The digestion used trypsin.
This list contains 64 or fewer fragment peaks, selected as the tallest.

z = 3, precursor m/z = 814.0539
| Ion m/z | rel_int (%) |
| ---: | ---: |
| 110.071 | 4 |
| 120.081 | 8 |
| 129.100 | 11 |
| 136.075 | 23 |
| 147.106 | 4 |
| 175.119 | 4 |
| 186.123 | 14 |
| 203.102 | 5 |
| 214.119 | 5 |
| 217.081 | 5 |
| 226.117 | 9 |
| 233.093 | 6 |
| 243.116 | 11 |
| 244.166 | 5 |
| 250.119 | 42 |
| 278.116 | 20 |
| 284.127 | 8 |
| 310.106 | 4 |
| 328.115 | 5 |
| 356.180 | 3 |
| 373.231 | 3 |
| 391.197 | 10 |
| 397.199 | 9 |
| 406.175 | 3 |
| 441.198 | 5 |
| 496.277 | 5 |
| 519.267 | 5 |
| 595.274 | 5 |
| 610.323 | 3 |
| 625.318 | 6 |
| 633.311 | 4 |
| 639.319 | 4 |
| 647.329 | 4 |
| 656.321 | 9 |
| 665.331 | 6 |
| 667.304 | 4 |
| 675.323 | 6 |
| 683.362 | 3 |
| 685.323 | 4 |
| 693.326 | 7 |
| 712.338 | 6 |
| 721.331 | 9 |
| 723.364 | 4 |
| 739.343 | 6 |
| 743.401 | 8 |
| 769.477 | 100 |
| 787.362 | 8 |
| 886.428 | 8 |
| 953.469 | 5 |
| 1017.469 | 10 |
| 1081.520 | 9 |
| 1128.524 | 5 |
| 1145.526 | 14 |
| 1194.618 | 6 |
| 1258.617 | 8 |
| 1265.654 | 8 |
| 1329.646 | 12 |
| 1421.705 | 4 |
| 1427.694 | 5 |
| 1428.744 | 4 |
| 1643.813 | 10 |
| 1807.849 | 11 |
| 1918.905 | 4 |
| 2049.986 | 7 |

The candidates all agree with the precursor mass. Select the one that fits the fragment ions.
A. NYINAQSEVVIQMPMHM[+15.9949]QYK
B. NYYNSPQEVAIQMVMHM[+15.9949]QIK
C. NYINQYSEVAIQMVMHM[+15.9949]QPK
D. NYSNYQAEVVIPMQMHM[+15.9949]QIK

Candidate C, NYINQYSEVAIQMVMHM[+15.9949]QPK. Tally of matched b and y ions: 3 for A, 1 for B, 16 for C and 1 for D.

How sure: 0.99
Peak labels: 244.166 (y2); 519.267 (y4); 656.321 (y5); 787.362 (y6); 886.428 (y7); 1017.469 (y8); 1145.526 (y9); 1258.617 (y10); 1329.646 (y11); 665.331 (y11²⁺); 1428.744 (y12); 1807.849 (y15); 2049.986 (y17); 278.116 (b2); 391.197 (b3); 633.311 (b5); 723.364 (y6-CH4SO); 953.469 (y8-CH4SO); 1194.618 (y10-CH4SO); 1265.654 (y11-CH4SO); 1918.905 (y16-NH3); 250.119 (a2); 406.175 (NQY internal); 110.071 (Imm-H); 136.075 (Imm-Y)